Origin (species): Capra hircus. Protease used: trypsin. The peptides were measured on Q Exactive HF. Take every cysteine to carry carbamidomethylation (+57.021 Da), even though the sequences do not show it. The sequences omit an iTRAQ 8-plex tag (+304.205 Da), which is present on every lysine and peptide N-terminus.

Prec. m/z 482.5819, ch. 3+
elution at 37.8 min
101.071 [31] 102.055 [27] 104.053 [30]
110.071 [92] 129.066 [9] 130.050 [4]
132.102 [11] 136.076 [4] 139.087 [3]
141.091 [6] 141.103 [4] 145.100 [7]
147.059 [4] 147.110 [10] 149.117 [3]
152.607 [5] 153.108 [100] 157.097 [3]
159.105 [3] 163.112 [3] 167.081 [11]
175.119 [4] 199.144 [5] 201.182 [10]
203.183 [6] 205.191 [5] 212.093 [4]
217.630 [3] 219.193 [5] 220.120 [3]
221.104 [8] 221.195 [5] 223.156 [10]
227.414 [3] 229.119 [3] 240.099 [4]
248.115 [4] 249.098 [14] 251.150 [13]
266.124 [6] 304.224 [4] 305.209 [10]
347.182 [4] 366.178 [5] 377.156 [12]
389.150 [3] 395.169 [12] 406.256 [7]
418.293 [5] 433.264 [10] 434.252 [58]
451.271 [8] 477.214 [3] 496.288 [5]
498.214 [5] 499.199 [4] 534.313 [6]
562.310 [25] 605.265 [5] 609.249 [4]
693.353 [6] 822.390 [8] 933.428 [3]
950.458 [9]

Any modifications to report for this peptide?
None to report.

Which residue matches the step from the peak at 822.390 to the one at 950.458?
Spacing 128.068 -> glutamine (Q), residue mass 128.059.

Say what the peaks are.
101.071 -> imm Q, 102.055 -> imm E, 104.053 -> imm M, 110.071 -> imm H, 132.102 -> y_1, 229.119 -> y_2-17, 377.156 -> int EQH-18, 389.150 -> int QME, 395.169 -> int EQH, 406.256 -> a_1, 434.252 -> b_1, 496.288 -> y_4, 534.313 -> a_2, 562.310 -> b_2, 693.353 -> b_3, 822.390 -> b_4, 933.428 -> b_5-17, 950.458 -> b_5

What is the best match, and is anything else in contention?
EQMEQHLNL
Conf.: secure, 98%